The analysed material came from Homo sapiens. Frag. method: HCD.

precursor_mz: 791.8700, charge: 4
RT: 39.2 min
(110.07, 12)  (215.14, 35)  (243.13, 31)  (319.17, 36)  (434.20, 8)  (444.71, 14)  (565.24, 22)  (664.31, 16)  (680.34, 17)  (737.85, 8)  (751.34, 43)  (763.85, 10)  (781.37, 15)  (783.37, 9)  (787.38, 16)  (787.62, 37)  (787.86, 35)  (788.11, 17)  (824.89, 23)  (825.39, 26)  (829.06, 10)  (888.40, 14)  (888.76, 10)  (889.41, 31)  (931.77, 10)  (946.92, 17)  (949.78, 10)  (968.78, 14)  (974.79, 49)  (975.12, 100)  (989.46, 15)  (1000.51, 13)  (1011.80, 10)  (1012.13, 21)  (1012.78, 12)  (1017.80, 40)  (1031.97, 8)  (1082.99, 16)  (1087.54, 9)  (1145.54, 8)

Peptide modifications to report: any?
The answer is yes: carbamylation on the N-terminus and carbamidomethylation on C4.

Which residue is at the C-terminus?
R = arginine.

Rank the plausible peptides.
1. (+43.01)-LPLC(+57.02)SRMVSGQDESSDKEITHSVMDSGR [0.99]

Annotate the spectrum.
immonium H (110.07), internal IT (215.14), internal EI (243.13), y3 (319.17), y4 (434.20), y8^2 (444.71), y5 (565.24), y6 (664.31), y12^2 (680.34), y13^2 (737.85), y7 (751.34), y14^2 (781.37), p-NH3^4 (787.62), p-NH3^4 iso1 (787.86), p-NH3^4 iso2 (788.11), y15^2 (824.89), y15^2 iso1 (825.39), y8 (888.40), y16^2 (889.41), y17^2 (946.92), y9 (989.46), b8 (1000.51), b18^2 (1031.97), y20^2 (1082.99), b9 (1087.54)

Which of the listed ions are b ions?
b8, b9 and b18.

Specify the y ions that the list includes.
y3, y4, y5, y6, y7, y8, y9, y12, y13, y14, y15, y16, y17 and y20.

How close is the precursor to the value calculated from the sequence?
The error is +5.6 ppm relative to the theoretical m/z of 791.8656.